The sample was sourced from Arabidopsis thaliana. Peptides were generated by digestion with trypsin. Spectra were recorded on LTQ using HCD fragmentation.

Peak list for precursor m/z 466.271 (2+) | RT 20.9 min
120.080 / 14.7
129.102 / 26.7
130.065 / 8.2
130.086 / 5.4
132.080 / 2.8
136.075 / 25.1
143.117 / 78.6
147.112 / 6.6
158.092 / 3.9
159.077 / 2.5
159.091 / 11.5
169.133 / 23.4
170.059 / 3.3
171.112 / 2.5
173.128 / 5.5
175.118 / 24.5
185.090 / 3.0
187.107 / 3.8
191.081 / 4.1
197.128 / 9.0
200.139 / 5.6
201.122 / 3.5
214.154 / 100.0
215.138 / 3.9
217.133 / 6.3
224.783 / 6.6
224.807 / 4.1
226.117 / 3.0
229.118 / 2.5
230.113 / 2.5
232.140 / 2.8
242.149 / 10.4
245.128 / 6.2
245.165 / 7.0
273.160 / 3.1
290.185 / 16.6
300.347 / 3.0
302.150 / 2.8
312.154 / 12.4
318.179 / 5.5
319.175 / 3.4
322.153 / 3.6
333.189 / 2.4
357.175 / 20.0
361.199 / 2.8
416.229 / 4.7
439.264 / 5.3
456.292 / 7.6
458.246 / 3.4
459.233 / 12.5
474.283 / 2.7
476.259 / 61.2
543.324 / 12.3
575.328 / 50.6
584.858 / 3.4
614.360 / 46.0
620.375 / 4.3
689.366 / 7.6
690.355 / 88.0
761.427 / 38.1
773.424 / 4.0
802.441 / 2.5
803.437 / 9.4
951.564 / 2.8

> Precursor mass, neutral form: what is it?
Take the m/z, subtract 1.00728, multiply what remains by 2, and you get 930.527 Da.

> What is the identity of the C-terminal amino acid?
Arginine, i.e. R.

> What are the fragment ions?
175.118 = y1+ +R | 456.292 = y4+ +PLA | 543.324 = y5+ +S | 614.360 = y6+ +A | 761.427 = y7+ +F | 171.112 = b1+ +[+57.0215]-I | 318.179 = b2+ +F | 158.092 = y1-NH3+ | 439.264 = y4-NH3+ | 143.117 = a1+ | 290.185 = a2+ | 120.080 = Imm-F

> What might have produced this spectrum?
[+57.0215]-IFASPLAR (probable)

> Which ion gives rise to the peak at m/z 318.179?
Peak m/z 318.179 -> b2+: the first 2 residues (IF), charge 1+.